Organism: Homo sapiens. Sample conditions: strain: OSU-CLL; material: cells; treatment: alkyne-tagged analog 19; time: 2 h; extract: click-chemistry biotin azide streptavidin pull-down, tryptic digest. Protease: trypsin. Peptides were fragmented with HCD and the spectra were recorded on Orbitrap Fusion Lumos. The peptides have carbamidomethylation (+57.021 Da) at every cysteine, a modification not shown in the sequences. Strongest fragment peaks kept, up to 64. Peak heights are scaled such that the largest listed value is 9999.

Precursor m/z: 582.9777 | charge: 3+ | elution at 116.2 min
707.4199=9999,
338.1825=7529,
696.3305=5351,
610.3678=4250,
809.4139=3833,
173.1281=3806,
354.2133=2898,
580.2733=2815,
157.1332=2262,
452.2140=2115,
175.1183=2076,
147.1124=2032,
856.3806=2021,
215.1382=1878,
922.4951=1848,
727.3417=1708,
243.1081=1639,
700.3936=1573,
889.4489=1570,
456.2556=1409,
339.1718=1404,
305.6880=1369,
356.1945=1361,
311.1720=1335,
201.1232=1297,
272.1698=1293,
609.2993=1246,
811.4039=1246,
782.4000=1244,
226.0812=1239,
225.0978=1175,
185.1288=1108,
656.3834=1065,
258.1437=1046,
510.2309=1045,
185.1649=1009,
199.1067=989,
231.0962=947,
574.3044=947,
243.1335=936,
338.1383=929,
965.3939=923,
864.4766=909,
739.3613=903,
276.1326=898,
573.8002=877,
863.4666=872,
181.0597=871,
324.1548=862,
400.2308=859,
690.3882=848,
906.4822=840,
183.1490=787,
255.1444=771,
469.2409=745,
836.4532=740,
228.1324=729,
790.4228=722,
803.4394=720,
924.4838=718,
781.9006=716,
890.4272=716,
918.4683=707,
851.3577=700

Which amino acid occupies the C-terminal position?
Arginine (R)

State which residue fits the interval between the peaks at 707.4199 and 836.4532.
Gap: 129.0333 | Match: glutamate (E) | Residue mass: 129.0426

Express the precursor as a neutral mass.
1745.911 Da, from (m/z − 1.00728) × 3.

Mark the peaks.
* 175.1183 = y1 +R
* 272.1698 = y2 +P
* 400.2308 = y3 +Q
* 610.3678 = y5 +PL
* 305.6880 = y5^2+
* 707.4199 = y6 +P
* 354.2133 = y6^2+
* 836.4532 = y7 +E
* 781.9006 = y13^2+
* 185.1288 = b2 +AL
* 255.1444 = y2-NH3
* 690.3882 = y6-NH3
* 157.1332 = a2
* 324.1548 = internal PPE
* 452.2140 = internal PPEQ
* 580.2733 = internal PPEQQ
* 727.3417 = internal PPEQQF
* 782.4000 = y13^2+ isotope

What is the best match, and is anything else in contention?
ALPPEQQFEPPLQPR (0.99)

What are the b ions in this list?
b2.

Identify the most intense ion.
What appears at m/z 707.4199 is y6, namely the last 6 residues (PPLQPR), charge 1+.